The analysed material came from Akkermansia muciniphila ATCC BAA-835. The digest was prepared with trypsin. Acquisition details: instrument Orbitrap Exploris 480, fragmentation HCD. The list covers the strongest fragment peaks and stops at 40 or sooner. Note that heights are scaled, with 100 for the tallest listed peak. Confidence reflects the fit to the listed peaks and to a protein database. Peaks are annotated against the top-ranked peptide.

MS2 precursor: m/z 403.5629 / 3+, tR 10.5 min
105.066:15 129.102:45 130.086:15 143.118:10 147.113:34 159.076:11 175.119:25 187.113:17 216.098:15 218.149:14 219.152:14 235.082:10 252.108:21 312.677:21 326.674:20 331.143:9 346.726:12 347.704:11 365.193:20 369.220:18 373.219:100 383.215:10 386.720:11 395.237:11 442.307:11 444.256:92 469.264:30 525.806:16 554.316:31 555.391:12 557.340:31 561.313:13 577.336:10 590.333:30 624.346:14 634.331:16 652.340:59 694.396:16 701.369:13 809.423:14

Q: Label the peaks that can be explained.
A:
b(2): 159.076
y(1): 175.119
y(3)(2+): 187.113
b(6)(2+): 326.674
y(6)(2+): 347.704
y(3): 373.219
b(7)(2+): 383.215
y(4): 444.256
y(8)(2+): 469.264
y(9)(2+): 525.806
y(10)(2+): 554.316
y(5): 557.340
a(6): 624.346
b(6)-18: 634.331
b(6): 652.340
y(6): 694.396
y(7): 809.423

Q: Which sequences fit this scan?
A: TGLKDHLAPTR
Posterior probability: 0.99

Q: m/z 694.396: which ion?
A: m/z: 694.396 | Ion: y(6) | Description: the last 6 residues (HLAPTR), charge 1+

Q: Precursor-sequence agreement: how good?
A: Expected m/z 403.5630; deviation -0.4 ppm.

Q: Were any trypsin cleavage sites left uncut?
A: 1, after K4.

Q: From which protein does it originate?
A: Fe-S metabolism associated SufE (Amuc_1753, B2UML5), residues 107 to 117.